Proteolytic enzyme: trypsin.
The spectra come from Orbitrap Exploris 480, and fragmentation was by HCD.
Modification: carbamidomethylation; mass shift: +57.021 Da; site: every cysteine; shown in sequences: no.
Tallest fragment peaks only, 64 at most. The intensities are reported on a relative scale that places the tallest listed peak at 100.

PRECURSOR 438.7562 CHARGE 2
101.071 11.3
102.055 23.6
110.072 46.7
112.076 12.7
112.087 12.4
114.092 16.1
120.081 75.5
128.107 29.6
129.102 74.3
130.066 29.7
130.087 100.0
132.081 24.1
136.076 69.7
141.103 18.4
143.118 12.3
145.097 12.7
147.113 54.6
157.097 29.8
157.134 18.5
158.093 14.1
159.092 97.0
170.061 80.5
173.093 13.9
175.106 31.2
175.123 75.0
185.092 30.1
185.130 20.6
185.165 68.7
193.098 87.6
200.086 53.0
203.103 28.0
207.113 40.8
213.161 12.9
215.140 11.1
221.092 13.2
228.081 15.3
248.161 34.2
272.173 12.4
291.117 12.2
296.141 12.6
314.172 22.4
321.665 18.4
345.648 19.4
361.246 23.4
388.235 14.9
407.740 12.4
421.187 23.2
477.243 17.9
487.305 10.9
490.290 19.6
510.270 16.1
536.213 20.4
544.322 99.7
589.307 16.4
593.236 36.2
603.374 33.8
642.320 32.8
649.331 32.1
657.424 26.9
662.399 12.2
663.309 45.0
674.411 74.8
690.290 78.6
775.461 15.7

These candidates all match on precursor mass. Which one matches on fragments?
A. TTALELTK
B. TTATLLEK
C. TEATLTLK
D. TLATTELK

A; TTALELTK.

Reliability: 99%
Identified fragments: E immonium 102.055, y1-H2O 129.102, y1-NH3 130.087, y1 147.113, a2 175.106, b2-H2O 185.092, b2 203.103, y2 248.161, internal ALE 314.172, y3 361.246, y7²⁺ 388.235, y4 490.290, y5 603.374, y6 674.411, y7 775.461
Looks chimeric with: WPGDMDR [z=2] - y3 421.187, y4 536.213, y5 593.236, y6 690.290